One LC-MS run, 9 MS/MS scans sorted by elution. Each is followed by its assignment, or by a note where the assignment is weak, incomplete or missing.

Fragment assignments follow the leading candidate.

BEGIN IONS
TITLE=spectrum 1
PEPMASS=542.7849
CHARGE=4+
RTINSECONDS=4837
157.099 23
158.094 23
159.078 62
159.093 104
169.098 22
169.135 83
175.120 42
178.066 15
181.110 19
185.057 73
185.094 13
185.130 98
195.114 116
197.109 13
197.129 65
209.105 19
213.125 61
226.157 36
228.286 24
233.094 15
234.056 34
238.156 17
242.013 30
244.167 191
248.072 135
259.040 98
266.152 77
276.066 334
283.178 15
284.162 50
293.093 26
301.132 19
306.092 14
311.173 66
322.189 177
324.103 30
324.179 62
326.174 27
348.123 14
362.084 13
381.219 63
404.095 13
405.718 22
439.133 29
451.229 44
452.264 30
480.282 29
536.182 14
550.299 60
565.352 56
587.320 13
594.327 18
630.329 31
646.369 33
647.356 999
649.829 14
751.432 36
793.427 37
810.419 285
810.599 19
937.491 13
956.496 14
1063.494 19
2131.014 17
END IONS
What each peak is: y2 +PK 244.167, y4 +AH 452.264, y5 +L 565.352, y5++ 283.178, y6 +W 751.432, y8 +DA 937.491, y11++ +HSH 649.829, b2 +(+26)-VS 213.125, b3 +A 284.162, b4 +P 381.219, b5 +V 480.282, b6 +N 594.327, y2-H2O 226.157, b2-H2O 195.114, b3-H2O 266.152, a2 185.130, internal PVN 311.173, internal LAH 322.189, internal PVNLY 587.320, immonium W 159.093
Leading candidate: (+26)-VSAPVNLYHSHDAWLAHPK
Estimated confidence: 85%
Other candidates: none close

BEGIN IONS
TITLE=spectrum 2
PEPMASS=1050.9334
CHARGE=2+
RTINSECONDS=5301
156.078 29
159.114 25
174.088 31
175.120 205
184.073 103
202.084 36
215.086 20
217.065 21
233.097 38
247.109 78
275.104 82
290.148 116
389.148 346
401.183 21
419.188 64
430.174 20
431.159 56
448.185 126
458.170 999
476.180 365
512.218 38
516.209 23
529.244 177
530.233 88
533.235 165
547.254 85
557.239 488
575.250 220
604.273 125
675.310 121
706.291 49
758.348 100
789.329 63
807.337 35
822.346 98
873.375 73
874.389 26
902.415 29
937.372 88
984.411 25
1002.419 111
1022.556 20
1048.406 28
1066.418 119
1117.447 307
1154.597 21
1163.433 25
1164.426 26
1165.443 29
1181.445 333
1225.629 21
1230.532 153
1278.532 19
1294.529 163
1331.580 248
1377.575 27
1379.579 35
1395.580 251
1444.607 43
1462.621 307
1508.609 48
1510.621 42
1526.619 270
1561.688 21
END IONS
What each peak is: y1 +R 175.120, y2 +D 290.148, y3 +E 419.188, y4 +N 533.235, y5 +A 604.273, y6 +A 675.310, y7 +M(ox) 822.346, y8 +D 937.372, y9 +E 1066.418, y10 +D 1181.445, y11 +L 1294.529, y12 +T 1395.580, y13 +M 1526.619, b2 +(pyro)-EY 275.104, b3 +N 389.148, b4 +S 476.180, b5 +V 575.250, b6 +M 706.291, b7 +T 807.337, y3-H2O 401.183, y4-NH3 516.209, y7-CH4SO 758.348, y8-CH4SO 873.375, y9-CH4SO 1002.419, y9-H2O 1048.406, y10-CH4SO 1117.447, y10-H2O 1163.433, y10-NH3 1164.426, y11-CH4SO 1230.532, y12-CH4SO 1331.580, y12-H2O 1377.575, y13-CH4SO 1462.621, y13-H2O 1508.609, y14-CH4SO 1561.688, b4-H2O 458.170, b5-H2O 557.239, b7-H2O 789.329, b8-H2O 902.415, a2 247.109, a4 448.185, a5 547.254, internal NS-CO 174.088, internal NS-H2O 184.073, internal NS 202.084, internal MT-H2O 215.086, internal MT 233.097
Leading candidate: (pyro)-EYNSVMTLDEDM(ox)AANEDR
Estimated confidence: 75%
Other candidates: none close

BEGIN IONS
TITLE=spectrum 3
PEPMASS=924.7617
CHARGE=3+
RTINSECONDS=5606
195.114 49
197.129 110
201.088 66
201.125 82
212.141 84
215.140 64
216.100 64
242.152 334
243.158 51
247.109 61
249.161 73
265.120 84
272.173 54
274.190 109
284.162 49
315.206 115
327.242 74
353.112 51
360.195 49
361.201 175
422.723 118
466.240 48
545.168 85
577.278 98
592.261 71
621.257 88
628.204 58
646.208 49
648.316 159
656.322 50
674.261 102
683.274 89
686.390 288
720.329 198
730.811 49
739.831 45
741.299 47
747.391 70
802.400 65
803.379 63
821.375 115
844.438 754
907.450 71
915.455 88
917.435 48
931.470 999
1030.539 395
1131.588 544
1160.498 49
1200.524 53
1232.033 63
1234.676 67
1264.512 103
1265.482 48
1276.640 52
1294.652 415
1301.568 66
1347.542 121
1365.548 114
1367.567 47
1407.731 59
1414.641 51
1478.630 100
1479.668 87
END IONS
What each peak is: y2 +WR 361.201, y4 +SE 577.278, y5 +A 648.316, y6 +V 747.391, y7 +P 844.438, y7++ 422.723, y8 +S 931.470, y8++ 466.240, y9 +V 1030.539, y10 +T 1131.588, y11 +Y 1294.652, y12 +L 1407.731, b5 621.257, b6 +V 720.329, b7 +T 821.375, b12 1365.548, b12++ 683.274, b13 +L 1478.630, y11-H2O 1276.640, b2-CH4SO 212.141, b13-H2O++ 730.811, internal PV 197.129, internal VT 201.125, internal TL 215.140, internal YT-H2O 247.109, internal YT 265.120, internal VSP 284.162
Leading candidate: KM(ox)ETDVTGD(-h2o)C(cam)ETLYTVSPVASEWR
Estimated confidence: 45%
Other candidates: KM(ox)ETDVTGDC(cam)ET(-h2o)LYTVSPVASEWR [20%]; KM(ox)ETDVTGDC(cam)E(-h2o)TLYTVSPVASEWR [20%]
The site of the modification is ambiguous.

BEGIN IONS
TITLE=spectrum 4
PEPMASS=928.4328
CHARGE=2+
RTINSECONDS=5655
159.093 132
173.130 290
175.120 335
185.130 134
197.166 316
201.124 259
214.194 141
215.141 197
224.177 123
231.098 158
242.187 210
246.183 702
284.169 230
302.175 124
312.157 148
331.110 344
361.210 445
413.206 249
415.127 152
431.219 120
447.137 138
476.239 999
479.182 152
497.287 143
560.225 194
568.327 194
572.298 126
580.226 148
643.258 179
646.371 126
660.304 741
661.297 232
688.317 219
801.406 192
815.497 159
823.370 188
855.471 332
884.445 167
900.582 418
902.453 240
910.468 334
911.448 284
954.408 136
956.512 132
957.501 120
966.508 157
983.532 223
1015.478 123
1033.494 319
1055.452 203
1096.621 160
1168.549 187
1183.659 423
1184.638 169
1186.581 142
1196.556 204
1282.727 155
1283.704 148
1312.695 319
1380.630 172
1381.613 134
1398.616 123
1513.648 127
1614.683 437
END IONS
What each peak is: y2 +VK 246.183, y3 +D 361.210, y4 +D 476.239, y8 1055.452, y9 +L 1168.549, y11 +DD 1398.616, y12 +D 1513.648, y13 +T 1614.683, b2 +KI 242.187, b6 688.317, b7 +L 801.406, b8 +T(-h2o) 884.445, b9 +M 1015.478, b11 +YW(ox) 1380.630, y5-H2O 660.304, y5-NH3 661.297, y6-H2O 823.370, y7-H2O 954.408, b2-H2O 224.177, a2 214.194, internal DLT(-h2o) 312.157, internal TDDD 447.137, internal T(-h2o)MYW(ox) 580.226, immonium W 159.093
Leading candidate: KITDDDLT(-h2o)MYW(ox)DDVK
Estimated confidence: 25%
Other candidates: KITDDDLT(-h2o)M(ox)YWDDVK [25%]; KITDDDLTM(ox)YWD(-h2o)DVK [10%]
The site of the modification is ambiguous.

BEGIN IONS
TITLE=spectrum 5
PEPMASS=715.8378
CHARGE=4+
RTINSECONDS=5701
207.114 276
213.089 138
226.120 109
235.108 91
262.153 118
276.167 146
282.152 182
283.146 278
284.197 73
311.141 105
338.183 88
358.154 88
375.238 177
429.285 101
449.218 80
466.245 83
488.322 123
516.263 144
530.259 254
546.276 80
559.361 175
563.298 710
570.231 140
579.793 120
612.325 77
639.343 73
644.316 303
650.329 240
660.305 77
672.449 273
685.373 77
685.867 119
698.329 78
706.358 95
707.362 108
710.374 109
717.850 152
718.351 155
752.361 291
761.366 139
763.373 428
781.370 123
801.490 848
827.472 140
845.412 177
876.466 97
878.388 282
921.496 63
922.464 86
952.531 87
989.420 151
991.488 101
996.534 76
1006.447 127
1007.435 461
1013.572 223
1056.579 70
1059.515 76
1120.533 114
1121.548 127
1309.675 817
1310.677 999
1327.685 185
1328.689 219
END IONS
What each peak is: y2 +YR 338.183, y3 +Q 466.245, y4 +P 563.298, y4++ 282.152, y5 +S 650.329, y6 +M 781.370, y7 +D(-h2o) 878.388, y8 +Q 1006.447, b3 +AIV 284.197, b7 710.374, b10 +PDH 1059.515, b10++ 530.259, b11++ +V 579.793, b12++ +E 644.316, b13++ +F 717.850, b14++ +S 761.366, y3-NH3 449.218, y4-NH3 546.276, y8-NH3 989.420, b14-H2O++ 752.361, b16-H2O++ 845.412, b13++ isotope 718.351
Leading candidate: AIVM(ox)AHAPDHVEFSVSFQD(-h2o)MSPQYR
Estimated confidence: 70%
Other candidates: AIVMAH(ox)APDHVEFSVSFQD(-h2o)MSPQYR [10%]
The site of the modification is ambiguous.

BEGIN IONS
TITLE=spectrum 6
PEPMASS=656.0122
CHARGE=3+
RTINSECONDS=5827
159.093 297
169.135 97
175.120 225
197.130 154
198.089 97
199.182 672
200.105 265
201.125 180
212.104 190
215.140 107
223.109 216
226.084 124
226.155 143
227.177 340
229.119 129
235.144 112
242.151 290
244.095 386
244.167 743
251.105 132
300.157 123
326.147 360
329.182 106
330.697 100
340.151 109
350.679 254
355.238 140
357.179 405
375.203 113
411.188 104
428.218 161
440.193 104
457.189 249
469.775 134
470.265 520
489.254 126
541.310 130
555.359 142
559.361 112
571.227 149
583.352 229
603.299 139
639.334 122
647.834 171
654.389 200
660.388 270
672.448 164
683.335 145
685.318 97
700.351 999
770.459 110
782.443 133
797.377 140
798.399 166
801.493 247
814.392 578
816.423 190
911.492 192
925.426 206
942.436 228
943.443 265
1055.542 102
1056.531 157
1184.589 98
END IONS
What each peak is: y2 +PK 244.167, y3 +M 375.203, y4 +N 489.254, y5 +N 603.299, y6 +P 700.351, y6++ 350.679, y7 +N 814.392, y9 +LQ 1055.542, y10 +Q(deam) 1184.589, b2 +IL 227.177, b3 +Q 355.238, b4 +D 470.265, b5 +I 583.352, b6 +A 654.389, b7 +Q 782.443, b8 +Q(deam) 911.492, y2-H2O 226.155, y6-NH3 683.335, y7-NH3 797.377, y8-NH3 925.426, a2 199.182, internal AQ 200.105, internal DI-CO 201.125, internal NP 212.104, internal DI 229.119, internal LQ 242.151, internal QD 244.095, internal DIA 300.157, internal NPN 326.147, internal LQD 357.179, internal QDIA 428.218, internal NPNN 440.193, internal PNNM 457.189
Leading candidate: ILQDIAQQ(deam)LQNPNNMPK
Estimated confidence: 65%
Other candidates: ILQDIAQQLQ(deam)NPNNMPK [30%]
The site of the modification is ambiguous.

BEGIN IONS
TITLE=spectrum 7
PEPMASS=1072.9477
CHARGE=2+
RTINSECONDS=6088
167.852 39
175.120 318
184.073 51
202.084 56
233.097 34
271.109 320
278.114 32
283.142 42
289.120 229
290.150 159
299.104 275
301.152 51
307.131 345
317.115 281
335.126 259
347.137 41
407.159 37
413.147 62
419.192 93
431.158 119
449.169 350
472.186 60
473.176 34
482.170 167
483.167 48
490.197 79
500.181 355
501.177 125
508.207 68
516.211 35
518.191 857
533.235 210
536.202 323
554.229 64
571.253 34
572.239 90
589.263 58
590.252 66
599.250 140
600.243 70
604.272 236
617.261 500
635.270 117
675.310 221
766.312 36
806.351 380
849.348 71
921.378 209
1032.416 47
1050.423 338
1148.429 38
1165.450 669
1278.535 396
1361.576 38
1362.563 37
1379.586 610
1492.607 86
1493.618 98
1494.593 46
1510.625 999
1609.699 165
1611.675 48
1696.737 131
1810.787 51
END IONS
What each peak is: y1 +R 175.120, y2 +D 290.150, y3 +E 419.192, y4 +N 533.235, y5 +A 604.272, y6 +A 675.310, y7 +M 806.351, y8 +D 921.378, y9 +E 1050.423, y10 +D 1165.450, y11 +L 1278.535, y12 +T 1379.586, y13 +M 1510.625, y14 +V 1609.699, y15 +S 1696.737, b2 +(ac)-EY 335.126, b3 +N 449.169, b4 +S 536.202, b5 +V 635.270, b6 +M 766.312, y4-NH3 516.211, y9-H2O 1032.416, y10-NH3 1148.429, y12-H2O 1361.576, y12-NH3 1362.563, y13-H2O 1492.607, b2-H2O 317.115, b3-H2O 431.158, b4-H2O 518.191, b5-H2O 617.261, b7-H2O 849.348, a2 307.131, a4 508.207, internal NS-H2O 184.073, internal NS 202.084, internal MT 233.097, internal YN 278.114, internal NSV-H2O 283.142, internal NSV 301.152, y13-H2O isotope 1493.618
Leading candidate: (ac)-EYNSVMTLDEDMAANEDR
Estimated confidence: 85%
Other candidates: none close

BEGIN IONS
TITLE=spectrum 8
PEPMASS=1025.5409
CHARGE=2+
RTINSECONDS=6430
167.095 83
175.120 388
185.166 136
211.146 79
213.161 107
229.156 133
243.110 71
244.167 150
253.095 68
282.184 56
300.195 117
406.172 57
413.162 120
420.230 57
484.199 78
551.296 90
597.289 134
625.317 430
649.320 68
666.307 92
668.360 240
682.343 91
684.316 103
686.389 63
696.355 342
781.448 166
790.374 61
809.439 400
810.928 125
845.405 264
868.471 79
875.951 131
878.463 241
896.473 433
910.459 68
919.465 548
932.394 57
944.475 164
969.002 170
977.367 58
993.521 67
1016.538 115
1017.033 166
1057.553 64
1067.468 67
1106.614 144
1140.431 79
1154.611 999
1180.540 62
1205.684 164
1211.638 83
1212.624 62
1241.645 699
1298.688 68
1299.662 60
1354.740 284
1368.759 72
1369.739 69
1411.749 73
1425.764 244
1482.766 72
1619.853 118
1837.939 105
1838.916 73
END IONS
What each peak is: y1 +R 175.120, y4 +NYV 551.296, y5 +M 682.343, y6 +Y 845.405, y7 +V 944.475, y8 +I 1057.553, y9 +P 1154.611, y10 +S 1241.645, y11 +L 1354.740, y12 +A 1425.764, y13 +H(cam) 1619.853, y14++ +M 875.951, y15 +S 1837.939, y15++ 919.465, y16++ +V 969.002, b2 +IV 213.161, b3 +S 300.195, b5 +MH(cam) 625.317, b6 +A 696.355, b7 +L 809.439, b8 +S 896.473, b9 +P 993.521, b10 +I 1106.614, b11 +V 1205.684, b12 +Y 1368.759, y3-NH3 420.230, y15-H2O++ 910.459, b3-H2O 282.184, b8-H2O 878.463, a2 185.166, a6 668.360, a7 781.448, precursor-H2O++ 1016.538, precursor-NH3++ 1017.033, internal PI 211.146, internal SMH(cam) 413.162, internal SMH(cam)A 484.199
Leading candidate: IVSMH(cam)ALSPIVYMNYVR
Estimated confidence: 90%
Other candidates: none close

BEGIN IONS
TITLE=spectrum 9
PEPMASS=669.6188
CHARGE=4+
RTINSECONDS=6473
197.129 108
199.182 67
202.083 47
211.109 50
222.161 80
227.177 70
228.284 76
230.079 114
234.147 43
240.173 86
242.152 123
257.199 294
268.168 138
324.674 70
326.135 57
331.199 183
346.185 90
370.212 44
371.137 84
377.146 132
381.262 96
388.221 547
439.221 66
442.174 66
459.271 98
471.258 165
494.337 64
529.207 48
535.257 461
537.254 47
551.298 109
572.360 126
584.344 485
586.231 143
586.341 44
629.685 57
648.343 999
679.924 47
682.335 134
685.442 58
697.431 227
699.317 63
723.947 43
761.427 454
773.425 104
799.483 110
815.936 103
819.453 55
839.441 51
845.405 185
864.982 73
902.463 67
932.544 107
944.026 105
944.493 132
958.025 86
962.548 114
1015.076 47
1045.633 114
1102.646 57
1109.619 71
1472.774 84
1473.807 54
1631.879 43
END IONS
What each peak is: y2 +SK 234.147, y3 +P 331.199, y4 +G 388.221, y5 +M(ox) 535.257, y6 +L 648.343, y6++ 324.674, y7 +L 761.427, b2 +KK 257.199, b13++ 679.924, b17++ 864.982, b18++ +W 958.025, y4-H2O 370.212, y5-CH4SO 471.258, y6-CH4SO 584.344, y7-CH4SO 697.431, b2-NH3 240.173, internal PV 197.129, internal LL-CO 199.182, internal LL 227.177, internal PVA 268.168, internal PVALL 494.337
Leading candidate: KKPVALLMHGLLGSAD(-h2o)DWLLM(ox)GPSK
Estimated confidence: 15%
Other candidates: KKPVALLMHGLLGSADD(-h2o)WLLM(ox)GPSK [15%]; KKPVALLMHGLLGS(-h2o)ADDWLLM(ox)GPSK [10%]
The site of the modification is ambiguous.

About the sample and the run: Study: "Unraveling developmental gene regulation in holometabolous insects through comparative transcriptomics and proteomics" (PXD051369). Species sampled: Bombyx mori. Recorded for this sample: material: whole animal; time: egg, freshly laid (white); stage: egg. Proteolysis: trypsin. The fragmentation method was HCD, and the measurements were made on Orbitrap Exploris 480.